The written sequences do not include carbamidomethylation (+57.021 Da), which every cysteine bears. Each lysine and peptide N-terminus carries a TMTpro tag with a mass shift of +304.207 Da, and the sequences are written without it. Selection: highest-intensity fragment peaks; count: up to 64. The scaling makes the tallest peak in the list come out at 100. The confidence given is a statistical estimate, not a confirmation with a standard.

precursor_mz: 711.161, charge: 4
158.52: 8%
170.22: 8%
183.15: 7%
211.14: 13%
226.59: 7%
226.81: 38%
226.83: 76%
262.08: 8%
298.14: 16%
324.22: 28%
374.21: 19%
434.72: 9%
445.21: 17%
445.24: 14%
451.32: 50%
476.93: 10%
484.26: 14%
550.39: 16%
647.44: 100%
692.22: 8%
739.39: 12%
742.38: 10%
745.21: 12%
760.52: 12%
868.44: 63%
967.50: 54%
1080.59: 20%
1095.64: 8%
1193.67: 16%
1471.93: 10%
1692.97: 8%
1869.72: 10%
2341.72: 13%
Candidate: ATFDEVILPIYAPAEFIPVK
How sure: 0.90
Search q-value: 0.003 | Measured neutral mass: 2840.615 Da | Residues whose order the peaks leave open: A1-D4, P9-F16
Identified fragments: int(LP-CO) at 183.15; int(LP) at 211.14; int(PAE) at 298.14; y3^2 at 324.22; int(PIY) at 374.21; int(PAEF) at 445.21; int(PIYA) at 445.24; y1 at 451.32; y2 at 550.39; y3 at 647.44; b4 at 739.39; y4 at 760.52; b5 at 868.44; b6 at 967.50; b7 at 1080.59; b8 at 1193.67

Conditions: Proteolysis: trypsin. MS instrument: Orbitrap Fusion Lumos.